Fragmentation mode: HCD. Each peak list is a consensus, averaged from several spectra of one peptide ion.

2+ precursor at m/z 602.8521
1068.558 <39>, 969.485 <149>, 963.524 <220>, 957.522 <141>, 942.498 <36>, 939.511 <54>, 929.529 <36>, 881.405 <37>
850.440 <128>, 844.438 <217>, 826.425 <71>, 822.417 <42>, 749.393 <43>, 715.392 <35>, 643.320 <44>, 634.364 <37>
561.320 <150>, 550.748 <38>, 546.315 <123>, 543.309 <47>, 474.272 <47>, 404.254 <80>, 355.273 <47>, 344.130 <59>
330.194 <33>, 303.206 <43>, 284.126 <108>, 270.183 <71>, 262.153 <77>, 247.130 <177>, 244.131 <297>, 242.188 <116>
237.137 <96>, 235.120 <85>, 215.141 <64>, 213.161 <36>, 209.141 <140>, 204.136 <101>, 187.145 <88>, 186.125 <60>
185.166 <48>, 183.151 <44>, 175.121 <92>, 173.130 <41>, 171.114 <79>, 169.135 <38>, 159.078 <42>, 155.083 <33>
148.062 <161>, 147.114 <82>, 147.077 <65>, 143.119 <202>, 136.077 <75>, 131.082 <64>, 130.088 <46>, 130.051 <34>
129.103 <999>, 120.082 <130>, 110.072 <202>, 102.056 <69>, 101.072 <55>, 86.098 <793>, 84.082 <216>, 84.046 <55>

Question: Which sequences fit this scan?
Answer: IKLTDMVTVGK
Estimated probability: 99%

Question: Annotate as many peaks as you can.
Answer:
129.103  y1-H2O
86.098  immonium L/I
963.524  y9
84.082  immonium K-NH3
850.440  y8
546.315  y10^2
242.188  b2
204.136  y2
147.114  y1
404.254  y4
186.125  y2-H2O
355.273  b3
130.088  y1-NH3
303.206  y3
749.393  y7
634.364  y6

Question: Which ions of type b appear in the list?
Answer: b2 and b3.

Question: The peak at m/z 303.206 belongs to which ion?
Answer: The peak at m/z 303.206 is assigned to y3, which represents the last 3 residues (VGK), charge 1+.

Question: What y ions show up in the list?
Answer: y1, y2, y3, y4, y6, y7, y8, y9 and y10.